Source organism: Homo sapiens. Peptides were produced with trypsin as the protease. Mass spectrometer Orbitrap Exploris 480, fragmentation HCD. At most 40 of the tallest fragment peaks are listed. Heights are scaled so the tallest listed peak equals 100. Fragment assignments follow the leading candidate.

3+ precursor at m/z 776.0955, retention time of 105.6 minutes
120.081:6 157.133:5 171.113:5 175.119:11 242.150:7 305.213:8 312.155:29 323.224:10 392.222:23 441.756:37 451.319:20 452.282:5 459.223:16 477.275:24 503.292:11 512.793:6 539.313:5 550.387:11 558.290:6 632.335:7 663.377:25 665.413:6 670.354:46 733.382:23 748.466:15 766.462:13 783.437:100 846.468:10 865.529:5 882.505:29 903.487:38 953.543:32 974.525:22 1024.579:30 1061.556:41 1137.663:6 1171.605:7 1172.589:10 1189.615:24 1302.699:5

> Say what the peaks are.
mz,ion
175.119,y1 +R
503.292,y4 +TLN
632.335,y5 +E
733.382,y6 +T
846.468,y7 +L
903.487,y8 +G
974.525,y9 +A
1061.556,y10 +S
1189.615,y11 +Q
1302.699,y12 +I
452.282,b1 +[TMTpro]-F
539.313,b2 +S
670.354,b3 +M
783.437,b4 +L
882.505,b5 +V
953.543,b6 +A
1024.579,b7 +A
1137.663,b8 +I
1171.605,y11-H2O
1172.589,y11-NH3
171.113,internal VA
242.150,internal IQ
120.081,imm(F)
305.213,whole tag

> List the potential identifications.
[TMTpro]-FSMLVAAIQSAGLTETLNR 0.99

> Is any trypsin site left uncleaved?
No missed cleavages.

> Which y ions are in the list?
y1, y4, y5, y6, y7, y8, y9, y10, y11 and y12.

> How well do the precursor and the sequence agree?
Expected m/z 776.0968; deviation -1.7 ppm.

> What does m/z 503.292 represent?
It is y4 at m/z 503.292: the last 4 residues (TLNR), charge 1+.